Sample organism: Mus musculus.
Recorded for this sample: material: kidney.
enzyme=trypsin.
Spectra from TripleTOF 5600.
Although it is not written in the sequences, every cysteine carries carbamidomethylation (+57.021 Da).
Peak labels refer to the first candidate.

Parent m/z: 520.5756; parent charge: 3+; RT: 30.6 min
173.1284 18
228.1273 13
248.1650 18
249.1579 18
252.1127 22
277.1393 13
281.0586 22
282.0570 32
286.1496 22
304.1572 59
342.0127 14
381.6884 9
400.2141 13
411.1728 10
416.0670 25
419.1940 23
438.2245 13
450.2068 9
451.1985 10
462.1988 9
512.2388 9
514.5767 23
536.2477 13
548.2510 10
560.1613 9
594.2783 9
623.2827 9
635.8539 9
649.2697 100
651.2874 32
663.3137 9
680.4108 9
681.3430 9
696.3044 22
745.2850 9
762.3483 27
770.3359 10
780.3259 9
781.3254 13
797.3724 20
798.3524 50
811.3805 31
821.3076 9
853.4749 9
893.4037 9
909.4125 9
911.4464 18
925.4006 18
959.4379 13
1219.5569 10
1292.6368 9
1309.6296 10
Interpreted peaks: 252.1127 b3; 286.1496 y2-H2O; 304.1572 y2; 381.6884 y6²⁺; 419.1940 y3; 514.5767 p-H2O³⁺; 649.2697 y5; 651.2874 b7; 762.3483 y6; 781.3254 b8-NH3; 798.3524 b8; 911.4464 b9
Possible sequences:
1. GGHINDGFLTEDER (90%)
Modified residues: none; Calculated monoisotopic mass: 1558.7012 Da; Precursor error: +2.4 ppm; Explained intensity: 43%; Bond coverage: 6 of 13; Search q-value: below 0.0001; Source protein: Collectrin (Cltrn, Q9ESG4); Taxon: Mus musculus; Observed mass: 1558.705 Da; Order not fixed by the main ion series: G1-H3, I4-G7, T10-E11, E13-R14